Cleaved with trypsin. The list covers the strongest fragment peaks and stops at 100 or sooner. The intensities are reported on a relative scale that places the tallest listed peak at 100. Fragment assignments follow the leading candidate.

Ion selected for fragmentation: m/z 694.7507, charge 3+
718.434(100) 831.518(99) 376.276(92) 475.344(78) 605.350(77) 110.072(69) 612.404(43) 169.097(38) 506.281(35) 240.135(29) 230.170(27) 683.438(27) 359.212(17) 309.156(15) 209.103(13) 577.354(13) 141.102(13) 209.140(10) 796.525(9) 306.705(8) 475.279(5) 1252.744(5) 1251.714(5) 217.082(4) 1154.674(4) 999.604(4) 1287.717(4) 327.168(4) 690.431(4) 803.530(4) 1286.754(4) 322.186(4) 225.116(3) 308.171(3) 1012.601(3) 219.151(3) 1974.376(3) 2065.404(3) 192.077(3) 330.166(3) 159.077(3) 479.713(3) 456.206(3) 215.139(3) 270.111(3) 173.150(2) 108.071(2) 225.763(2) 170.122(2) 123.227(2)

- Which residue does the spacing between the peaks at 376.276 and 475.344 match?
  gap=99.068; residue=valine (V); residue mass=99.068

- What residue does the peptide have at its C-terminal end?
  Lysine (K)

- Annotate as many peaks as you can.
  imm H at 110.07; int. PA-CO at 141.10; int. AS at 159.08; int. PA at 169.10; int. AH at 209.10; int. SE at 217.08; intact tag at 230.17; int. PAA at 240.14; y3++ at 306.71; int. AHV at 308.17; int. LAH at 322.19; int. PAAS at 327.17; int. SEL at 330.17; b1+ at 359.21; y1+ at 376.28; int. PAASE at 456.21; y2+ at 475.34; b2+ at 506.28; a3+ at 577.35; b3+ at 605.35; y3+ at 612.40; y4+ at 683.44; b4+ at 718.43; y5+ at 796.53; b5+ at 831.52; b7+ at 999.60; y7+ at 1012.60; y9+ at 1154.67

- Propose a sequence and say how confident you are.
  [TMT6plex]-EFVLLPAASELAHVK[TMT6plex]
Reliability: 99%

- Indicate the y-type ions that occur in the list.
  y1, y2, y3, y4, y5, y7 and y9.

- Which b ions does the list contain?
  b1, b2, b3, b4, b5 and b7.